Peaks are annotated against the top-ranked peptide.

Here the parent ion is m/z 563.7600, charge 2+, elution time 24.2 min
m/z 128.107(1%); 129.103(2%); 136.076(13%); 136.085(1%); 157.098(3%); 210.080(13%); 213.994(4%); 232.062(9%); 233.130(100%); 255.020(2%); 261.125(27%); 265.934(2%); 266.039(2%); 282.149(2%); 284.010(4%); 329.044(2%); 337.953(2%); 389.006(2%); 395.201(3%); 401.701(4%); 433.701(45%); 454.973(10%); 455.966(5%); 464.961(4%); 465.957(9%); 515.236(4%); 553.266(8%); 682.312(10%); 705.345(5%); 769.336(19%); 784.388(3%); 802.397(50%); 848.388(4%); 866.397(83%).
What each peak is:
395.201  y3
553.266  y5
682.312  y6
769.336  y7
866.397  y8
433.701  y8^2
515.236  y9^2
261.125  b2
129.103  y1-H2O
705.345  y7-CH4SO
802.397  y8-CH4SO
848.388  y8-H2O
401.701  y8-CH4SO^2
233.130  a2
136.076  Y immonium
ID: PYPSESAM(ox)TK - 99%
Modified residues: oxidation on M8
Elemental formula: C48H75N11O18S
Theoretical neutral mass: 1125.5012 Da
Organism: Homo sapiens
Residues whose order the peaks leave open: S6-A7, M8-K10

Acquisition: Taxon: Homo sapiens. The experiment used HCD for fragmentation.